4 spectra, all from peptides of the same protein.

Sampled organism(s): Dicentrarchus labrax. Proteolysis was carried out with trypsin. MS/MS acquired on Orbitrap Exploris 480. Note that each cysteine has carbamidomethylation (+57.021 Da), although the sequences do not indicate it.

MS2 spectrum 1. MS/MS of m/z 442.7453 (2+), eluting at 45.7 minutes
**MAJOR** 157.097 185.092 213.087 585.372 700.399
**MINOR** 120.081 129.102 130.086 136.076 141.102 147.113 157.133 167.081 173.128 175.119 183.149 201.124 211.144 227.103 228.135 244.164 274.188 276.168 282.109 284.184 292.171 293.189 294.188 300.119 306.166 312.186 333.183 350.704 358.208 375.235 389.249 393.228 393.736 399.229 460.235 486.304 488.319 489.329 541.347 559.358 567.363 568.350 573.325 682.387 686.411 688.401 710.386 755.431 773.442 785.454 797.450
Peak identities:
175.12	y1+ +R
274.19	y2+ +V
375.24	y3+ +T
488.32	y4+ +I
585.37	y5+ +P
293.19	y5++
700.40	y6+ +D
350.70	y6++
797.45	y7+ +P
399.23	y7++
185.09	b2+ +SP
300.12	b3+ +D
358.21	y3-NH3+
567.36	y5-H2O+
568.35	y5-NH3+
284.18	y5-H2O++
682.39	y6-H2O+
167.08	b2-H2O+
282.11	b3-H2O+
157.10	a2+
173.13	internal TV-CO
183.15	internal PI-CO
201.12	internal TV
211.14	internal PI
213.09	internal PD
Top candidate: SPDPITVR 0.99

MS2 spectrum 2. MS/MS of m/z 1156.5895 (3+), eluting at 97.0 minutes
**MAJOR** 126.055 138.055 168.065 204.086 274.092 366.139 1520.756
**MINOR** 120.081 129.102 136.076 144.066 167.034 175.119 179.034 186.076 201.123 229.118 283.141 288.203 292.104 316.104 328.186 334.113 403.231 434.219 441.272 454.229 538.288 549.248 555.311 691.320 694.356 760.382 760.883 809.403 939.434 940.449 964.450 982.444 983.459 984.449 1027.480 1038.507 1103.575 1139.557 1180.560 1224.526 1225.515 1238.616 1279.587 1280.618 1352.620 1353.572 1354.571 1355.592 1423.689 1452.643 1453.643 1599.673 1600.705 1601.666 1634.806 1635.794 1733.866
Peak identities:
175.12	y1+ +R
434.22	y4+ +GMA
549.25	y5+ +N[Deamidated]
691.32	y7+ +AA
939.43	y9+ +FT
1038.51	y10+ +V
1139.56	y11+ +T
1238.62	y12+ +V
1423.69	y14+ +GQ
1520.76	y15+ +P
760.88	y15++
1634.81	y16+ +N
1733.87	y17+ +V
229.12	b2+ +VE
328.19	b3+ +V
441.27	b4+ +L
555.31	b5+ +N
983.46	b9+
1635.79	b16+
809.40	y16-NH3++
538.29	b5-NH3+
201.12	a2+
283.14	internal PGQ
120.08	imm(F)
Top candidate: VEVLNPDDTPAQGVTVVVNPGQVTVFTAAN[Deamidated]GMAR 0.99

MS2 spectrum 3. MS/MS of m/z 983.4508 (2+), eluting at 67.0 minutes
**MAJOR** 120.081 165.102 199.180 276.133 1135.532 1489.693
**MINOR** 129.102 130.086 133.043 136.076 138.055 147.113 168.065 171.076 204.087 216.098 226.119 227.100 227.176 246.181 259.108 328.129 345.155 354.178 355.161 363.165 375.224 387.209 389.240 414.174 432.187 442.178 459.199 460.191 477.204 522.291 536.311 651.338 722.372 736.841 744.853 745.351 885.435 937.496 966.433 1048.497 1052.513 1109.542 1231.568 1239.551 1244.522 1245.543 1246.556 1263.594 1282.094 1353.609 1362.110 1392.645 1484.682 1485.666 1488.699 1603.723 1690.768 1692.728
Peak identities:
147.11	y1+ +K
246.18	y2+ +V
375.22	y3+ +E
522.29	y4+ +F
651.34	y5+ +E
722.37	y6+ +A
885.44	y7+ +Y
1048.50	y8+ +Y
1135.53	y9+ +S
1263.59	y10+ +Q
1392.65	y11+ +Q[Deamidated]
1489.69	y12+ +P
745.35	y12++
1603.72	y13+ +N
1690.77	y14+ +S
276.13	b2+ +FQ
363.17	b3+ +S
477.20	b4+ +N
1244.52	b10+
129.10	y1-H2O+
130.09	y1-NH3+
1246.56	y10-NH3+
736.84	y12-NH3++
259.11	b2-NH3+
345.16	b3-H2O+
459.20	b4-H2O+
460.19	b4-NH3+
216.10	internal QS
227.10	internal PQ[Deamidated]
355.16	internal PQ[Deamidated]Q
120.08	imm(F)
136.08	imm(Y)
Top candidate: FQSNPQ[Deamidated]QSYYAEFEVK 0.95

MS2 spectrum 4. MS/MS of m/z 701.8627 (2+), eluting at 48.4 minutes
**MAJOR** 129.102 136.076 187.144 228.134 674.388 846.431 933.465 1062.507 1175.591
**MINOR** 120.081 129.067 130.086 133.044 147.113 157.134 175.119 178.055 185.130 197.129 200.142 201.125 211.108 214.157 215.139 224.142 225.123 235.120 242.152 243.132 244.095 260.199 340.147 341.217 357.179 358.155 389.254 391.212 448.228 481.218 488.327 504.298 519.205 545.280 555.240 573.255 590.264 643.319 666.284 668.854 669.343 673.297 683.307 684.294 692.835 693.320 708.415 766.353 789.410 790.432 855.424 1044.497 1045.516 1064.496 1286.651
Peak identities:
175.12	y1+ +R
389.25	y3+ +TL
674.39	y6+ +GEV
789.41	y7+ +N[Deamidated]
846.43	y8+ +G
933.47	y9+ +S
1062.51	y10+ +E
1175.59	y11+ +I
228.13	b2+ +VQ
341.22	b3+ +I
1044.50	y10-H2O+
643.32	y12-H2O++
211.11	b2-NH3+
200.14	a2+
187.14	internal TL-CO
197.13	internal TL-H2O
201.13	internal VT
214.16	internal QI-CO
215.14	internal TL
225.12	internal IE-H2O
242.15	internal QI
243.13	internal IE
Top candidate: VQIESGN[Deamidated]GEVTLR 0.99

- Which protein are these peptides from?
  Complement component c3-1 (C3, F8R8R0).